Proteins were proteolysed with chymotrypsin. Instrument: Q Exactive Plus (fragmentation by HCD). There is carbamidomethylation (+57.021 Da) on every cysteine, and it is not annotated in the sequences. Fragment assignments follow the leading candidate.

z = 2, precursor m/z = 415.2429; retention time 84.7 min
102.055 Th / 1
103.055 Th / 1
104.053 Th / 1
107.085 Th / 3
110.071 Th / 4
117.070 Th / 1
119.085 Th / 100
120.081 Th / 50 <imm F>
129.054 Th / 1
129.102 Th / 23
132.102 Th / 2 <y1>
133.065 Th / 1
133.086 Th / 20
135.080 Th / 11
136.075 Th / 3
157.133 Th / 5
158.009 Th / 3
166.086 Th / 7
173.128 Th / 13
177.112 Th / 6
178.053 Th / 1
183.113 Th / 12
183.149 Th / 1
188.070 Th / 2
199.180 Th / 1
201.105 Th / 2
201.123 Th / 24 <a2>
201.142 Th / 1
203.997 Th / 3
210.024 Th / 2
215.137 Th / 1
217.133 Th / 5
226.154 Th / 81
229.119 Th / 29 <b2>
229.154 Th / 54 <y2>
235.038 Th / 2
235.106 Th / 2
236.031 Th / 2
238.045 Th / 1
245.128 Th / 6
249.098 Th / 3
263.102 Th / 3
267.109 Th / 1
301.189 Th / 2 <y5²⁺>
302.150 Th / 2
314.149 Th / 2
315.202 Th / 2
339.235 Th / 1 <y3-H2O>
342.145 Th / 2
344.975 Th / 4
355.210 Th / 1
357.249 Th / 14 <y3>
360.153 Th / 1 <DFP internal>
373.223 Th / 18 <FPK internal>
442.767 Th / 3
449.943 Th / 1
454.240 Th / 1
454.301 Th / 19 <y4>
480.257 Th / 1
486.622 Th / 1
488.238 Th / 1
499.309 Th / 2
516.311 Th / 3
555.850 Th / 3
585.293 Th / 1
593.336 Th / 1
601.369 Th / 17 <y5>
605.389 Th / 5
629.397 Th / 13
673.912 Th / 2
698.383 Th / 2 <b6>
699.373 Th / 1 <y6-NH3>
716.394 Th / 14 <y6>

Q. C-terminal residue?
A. Leucine or isoleucine, written L/I.

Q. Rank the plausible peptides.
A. IDFPKPL (prob. 0.99)

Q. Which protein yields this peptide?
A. Enoyl-CoA delta isomerase 2 (ECI2, O75521), residues 232 to 238.

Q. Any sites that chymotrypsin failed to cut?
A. None.

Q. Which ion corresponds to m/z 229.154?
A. Ion: y2. m/z: 229.154. Corresponds to the last 2 residues (PL), charge 1+.

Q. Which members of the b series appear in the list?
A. b2 and b6.